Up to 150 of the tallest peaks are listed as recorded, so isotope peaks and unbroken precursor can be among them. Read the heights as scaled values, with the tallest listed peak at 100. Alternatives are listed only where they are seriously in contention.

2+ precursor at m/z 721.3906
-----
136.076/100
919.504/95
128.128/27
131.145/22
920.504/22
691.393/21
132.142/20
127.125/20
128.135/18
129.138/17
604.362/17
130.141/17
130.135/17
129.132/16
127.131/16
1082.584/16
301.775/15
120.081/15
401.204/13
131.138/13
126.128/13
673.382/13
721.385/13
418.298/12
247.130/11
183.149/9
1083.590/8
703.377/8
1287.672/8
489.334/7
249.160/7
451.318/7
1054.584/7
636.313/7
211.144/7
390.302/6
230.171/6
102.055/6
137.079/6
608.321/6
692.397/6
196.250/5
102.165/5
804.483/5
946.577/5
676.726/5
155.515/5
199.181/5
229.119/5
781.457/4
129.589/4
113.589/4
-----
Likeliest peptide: [TMTpro]-LADSLDYIID
ID confidence: very high
Modified residues: a TMTpro tag on the N-terminus
Calculated mass: 1440.7673 Da
Observed mass: 1440.767 Da
Marked peaks: y2 = 247.130; b1 = 418.298; b2 = 489.334; b3 = 604.362; b4 = 691.393; b5 = 804.483; b6 = 919.504; y2-H2O = 229.119; b4-H2O = 673.382; a1 = 390.302; p++ = 721.385; immonium Y = 136.076; reporter ion = 126.128; reporter ion = 127.125; reporter ion = 127.131; reporter ion = 128.128; reporter ion = 128.135; reporter ion = 129.132; reporter ion = 129.138; reporter ion = 130.135; reporter ion = 130.141; reporter ion = 131.138; reporter ion = 131.145; reporter ion = 132.142; immonium Y iso1 = 137.079; b4 iso1 = 692.397; b6 iso1 = 920.504

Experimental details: The sample was obtained from Arabidopsis thaliana. Sample conditions: material: seedlings; medium: MS solid medium. Digestion was done with trypsin. Mass spectrometer: Q Exactive HF. Fragmentation method: HCD.